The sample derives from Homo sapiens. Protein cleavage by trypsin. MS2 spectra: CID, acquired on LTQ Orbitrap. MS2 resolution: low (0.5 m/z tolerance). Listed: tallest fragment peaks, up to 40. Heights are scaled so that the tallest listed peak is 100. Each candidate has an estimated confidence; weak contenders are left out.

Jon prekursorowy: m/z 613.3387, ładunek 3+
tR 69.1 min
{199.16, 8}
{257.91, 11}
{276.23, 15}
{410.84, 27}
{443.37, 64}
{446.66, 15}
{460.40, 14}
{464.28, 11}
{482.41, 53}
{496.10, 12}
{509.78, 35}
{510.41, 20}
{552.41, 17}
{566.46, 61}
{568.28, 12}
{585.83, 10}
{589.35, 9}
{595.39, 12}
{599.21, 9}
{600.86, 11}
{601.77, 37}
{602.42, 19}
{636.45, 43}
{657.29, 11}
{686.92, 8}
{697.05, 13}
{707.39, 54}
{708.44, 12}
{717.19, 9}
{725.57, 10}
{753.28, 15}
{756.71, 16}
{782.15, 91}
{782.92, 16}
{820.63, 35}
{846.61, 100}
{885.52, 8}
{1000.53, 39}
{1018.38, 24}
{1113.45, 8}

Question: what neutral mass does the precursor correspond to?
Result 1836.994 Da; calc: (m/z − 1.00728) × 3.

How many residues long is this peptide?
17 residues long.

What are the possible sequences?
ESGSELSKTVATFILQK
Probability: 98%

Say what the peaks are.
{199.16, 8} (b2-H2O)
{257.91, 11} (unassigned)
{276.23, 15} (unassigned)
{410.84, 27} (y7(2+))
{443.37, 64} (unassigned)
{446.66, 15} (unassigned)
{460.40, 14} (b9(2+) or y8(2+))
{464.28, 11} (unassigned)
{482.41, 53} (unassigned)
{496.10, 12} (unassigned)
{509.78, 35} (b10(2+))
{510.41, 20} (unassigned)
{552.41, 17} (unassigned)
{566.46, 61} (unassigned)
{568.28, 12} (unassigned)
{585.83, 10} (unassigned)
{589.35, 9} (unassigned)
{595.39, 12} (unassigned)
{599.21, 9} (unassigned)
{600.86, 11} (unassigned)
{601.77, 37} (unassigned)
{602.42, 19} (unassigned)
{636.45, 43} (unassigned)
{657.29, 11} (unassigned)
{686.92, 8} (unassigned)
{697.05, 13} (unassigned)
{707.39, 54} (unassigned)
{708.44, 12} (unassigned)
{717.19, 9} (unassigned)
{725.57, 10} (unassigned)
{753.28, 15} (unassigned)
{756.71, 16} (unassigned)
{782.15, 91} (b15(2+))
{782.92, 16} (unassigned)
{820.63, 35} (y7)
{846.61, 100} (b16(2+))
{885.52, 8} (unassigned)
{1000.53, 39} (b10-H2O)
{1018.38, 24} (b10)
{1113.45, 8} (unassigned)

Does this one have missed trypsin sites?
1, after K8.

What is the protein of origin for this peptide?
CCR4-NOT transcription complex subunit 9 (CNOT9, Q92600), residues 172 to 188.